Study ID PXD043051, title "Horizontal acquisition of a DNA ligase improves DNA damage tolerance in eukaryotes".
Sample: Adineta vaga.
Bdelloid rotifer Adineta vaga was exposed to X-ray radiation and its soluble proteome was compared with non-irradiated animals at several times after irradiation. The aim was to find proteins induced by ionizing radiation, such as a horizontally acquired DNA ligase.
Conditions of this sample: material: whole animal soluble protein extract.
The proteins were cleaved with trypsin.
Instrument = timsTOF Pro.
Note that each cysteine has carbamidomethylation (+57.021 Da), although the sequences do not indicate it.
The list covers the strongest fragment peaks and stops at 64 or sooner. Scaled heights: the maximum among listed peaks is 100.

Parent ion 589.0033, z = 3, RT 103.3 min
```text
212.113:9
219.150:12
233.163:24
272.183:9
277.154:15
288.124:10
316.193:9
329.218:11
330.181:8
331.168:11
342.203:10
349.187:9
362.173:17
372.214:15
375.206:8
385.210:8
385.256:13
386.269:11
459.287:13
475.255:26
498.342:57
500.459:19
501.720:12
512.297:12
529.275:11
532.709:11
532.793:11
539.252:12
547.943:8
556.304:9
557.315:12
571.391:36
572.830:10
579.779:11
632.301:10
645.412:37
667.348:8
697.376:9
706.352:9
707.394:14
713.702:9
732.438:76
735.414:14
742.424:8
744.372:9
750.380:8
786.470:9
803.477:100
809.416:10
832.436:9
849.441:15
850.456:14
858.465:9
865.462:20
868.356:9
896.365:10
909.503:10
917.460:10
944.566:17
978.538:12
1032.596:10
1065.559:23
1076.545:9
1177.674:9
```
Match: VFIDLFNLASFLIPR
Probability correct: 0.99
Lower-ranked matches: nothing close
Elemental formula: C87H133N19O20
Precursor error: -5.3 ppm
Matched intensity: 39%
Cleavages seen: 9 of 14
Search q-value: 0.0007
Residues the ladder does not order: V1-D4, I13-R15
Explained peaks: 385.26 is y3, 498.34 is y4, 645.41 is y5, 732.44 is y6, 803.48 is y7, 1177.67 is y10, 475.26 is b4, 735.41 is b6, 849.44 is b7, 832.44 is b7-NH3, 219.15 is a2, 342.20 is internal-IDL, 375.21 is internal-LFN